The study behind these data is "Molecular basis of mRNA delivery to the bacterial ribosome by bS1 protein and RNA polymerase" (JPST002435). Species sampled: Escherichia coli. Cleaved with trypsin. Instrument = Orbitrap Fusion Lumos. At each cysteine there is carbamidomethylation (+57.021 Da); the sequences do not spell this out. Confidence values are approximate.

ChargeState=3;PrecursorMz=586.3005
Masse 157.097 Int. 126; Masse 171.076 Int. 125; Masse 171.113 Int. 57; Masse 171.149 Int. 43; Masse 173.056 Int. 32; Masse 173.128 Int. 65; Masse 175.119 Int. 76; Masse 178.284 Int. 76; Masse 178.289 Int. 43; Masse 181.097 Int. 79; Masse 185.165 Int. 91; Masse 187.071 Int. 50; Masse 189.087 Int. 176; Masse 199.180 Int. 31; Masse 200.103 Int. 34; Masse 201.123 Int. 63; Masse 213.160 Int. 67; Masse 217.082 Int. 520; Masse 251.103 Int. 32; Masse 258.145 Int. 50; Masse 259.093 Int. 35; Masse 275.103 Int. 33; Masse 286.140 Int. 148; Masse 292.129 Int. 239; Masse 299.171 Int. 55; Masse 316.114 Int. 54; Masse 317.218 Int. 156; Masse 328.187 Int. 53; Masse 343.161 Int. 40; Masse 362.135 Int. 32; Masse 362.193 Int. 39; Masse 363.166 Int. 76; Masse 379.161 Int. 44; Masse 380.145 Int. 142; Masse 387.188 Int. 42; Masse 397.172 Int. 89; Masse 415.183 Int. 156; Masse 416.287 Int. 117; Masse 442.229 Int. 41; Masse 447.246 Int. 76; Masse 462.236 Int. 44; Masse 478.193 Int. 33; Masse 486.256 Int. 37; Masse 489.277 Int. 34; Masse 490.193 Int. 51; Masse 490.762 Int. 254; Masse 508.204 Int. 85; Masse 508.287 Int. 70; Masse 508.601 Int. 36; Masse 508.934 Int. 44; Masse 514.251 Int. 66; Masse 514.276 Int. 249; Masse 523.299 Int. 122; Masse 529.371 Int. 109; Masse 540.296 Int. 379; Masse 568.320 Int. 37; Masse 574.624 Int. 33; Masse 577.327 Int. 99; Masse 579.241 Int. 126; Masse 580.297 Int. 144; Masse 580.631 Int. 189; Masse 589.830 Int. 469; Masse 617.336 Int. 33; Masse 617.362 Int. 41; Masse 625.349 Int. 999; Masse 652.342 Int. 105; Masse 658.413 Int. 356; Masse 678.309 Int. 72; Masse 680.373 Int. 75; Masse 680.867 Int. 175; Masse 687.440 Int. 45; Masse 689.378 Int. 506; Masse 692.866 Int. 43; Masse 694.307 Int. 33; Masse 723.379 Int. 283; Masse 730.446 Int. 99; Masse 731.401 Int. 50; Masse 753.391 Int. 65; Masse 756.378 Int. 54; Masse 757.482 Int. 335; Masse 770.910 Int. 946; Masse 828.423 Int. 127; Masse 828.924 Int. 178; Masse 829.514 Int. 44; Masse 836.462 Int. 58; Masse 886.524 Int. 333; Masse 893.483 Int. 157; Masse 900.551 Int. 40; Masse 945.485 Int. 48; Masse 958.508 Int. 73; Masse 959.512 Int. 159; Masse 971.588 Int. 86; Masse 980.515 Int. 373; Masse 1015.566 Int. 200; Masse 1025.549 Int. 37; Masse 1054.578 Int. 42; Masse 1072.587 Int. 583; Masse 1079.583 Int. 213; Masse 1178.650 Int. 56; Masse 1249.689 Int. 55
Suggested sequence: TDYQAVVSGIAEGYKR
Reliability: firm, 99%
Molecular formula: C77H121N21O26; Calculated monoisotopic mass: 1755.8792 Da; Matched intensity: 61%; Bonds covered: 13 of 15; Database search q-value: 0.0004; Taxon: Escherichia coli; Precursor neutral mass: 1755.880 Da
Peak labels:
int. AV 171.113
y1 175.119
int. EG 187.071
a2 189.087
int. QA 200.103
b2 217.082
int. SGI 258.145
int. YQ 292.129
int. QAV 299.171
b3-H2O 362.135
y6 2+ 362.193
int. YQA 363.166
b3 380.145
y8 2+ 447.246
int. YQAV 462.236
int. DYQA 478.193
b4-H2O 490.193
y9 2+ 490.762
b4 508.204
y14 3+ 514.276
y4 523.299
y10 2+ 540.296
b5 579.241
precursor-H2O 3+ 580.297
precursor-NH3 3+ 580.631
y11 2+ 589.830
y12 2+ 625.349
y5 652.342
b6 678.309
y13-H2O 2+ 680.373
y13-NH3 2+ 680.867
y13 2+ 689.378
y6 723.379
y14 2+ 770.910
y15 2+ 828.423
y15 2+ iso1 828.924
y7 836.462
y8 893.483
y9 980.515
y10 1079.583
y11 1178.650
y12 1249.689